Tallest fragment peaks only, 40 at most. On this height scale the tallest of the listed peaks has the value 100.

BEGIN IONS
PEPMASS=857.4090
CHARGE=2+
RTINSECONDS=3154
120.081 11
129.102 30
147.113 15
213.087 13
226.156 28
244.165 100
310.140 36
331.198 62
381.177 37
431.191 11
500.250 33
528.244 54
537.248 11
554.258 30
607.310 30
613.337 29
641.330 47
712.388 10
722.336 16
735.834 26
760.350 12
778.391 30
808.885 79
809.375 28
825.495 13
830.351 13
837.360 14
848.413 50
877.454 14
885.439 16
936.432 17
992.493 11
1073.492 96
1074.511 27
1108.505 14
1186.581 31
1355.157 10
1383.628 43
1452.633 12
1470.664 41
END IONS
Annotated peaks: y1 +K at 147.113; y2 +P at 244.165; y3 +S at 331.198; y5 +FQ[Deamidated] at 607.310; y6 +D at 722.336; y7 +D at 837.360; y8 +V at 936.432; y9 +H at 1073.492; y9 2+ at 537.248; y10 +I at 1186.581; y13 2+ +DAF at 760.350; y14 2+ +P at 808.885; b3 +PPD at 310.140; b4 +A at 381.177; b5 +F at 528.244; b6 +I at 641.330; b7 +H at 778.391; b8 +V at 877.454; b9 +D at 992.493; b10 2+ +D at 554.258; b12 +FQ[Deamidated] at 1383.628; b13 +S at 1470.664; b13 2+ at 735.834; y1-H2O at 129.102; y2-H2O at 226.156; b13-H2O at 1452.633; a5 at 500.250; a6 at 613.337; p-H2O 2+ at 848.413; PD internal at 213.087; PDAF internal at 431.191; imm. F at 120.081
Match: PPDAFIHVDDFQ[Deamidated]SPK
Est. probability: 99%
PTMs: deamidation on Q12
Elemental formula: C79H112N18O25
Theoretical neutral mass: 1712.8046 Da
Intensity explained: 89%
Bonds covered: 13 of 14

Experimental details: This sample is of Homo sapiens origin. How were the ions fragmented? By HCD.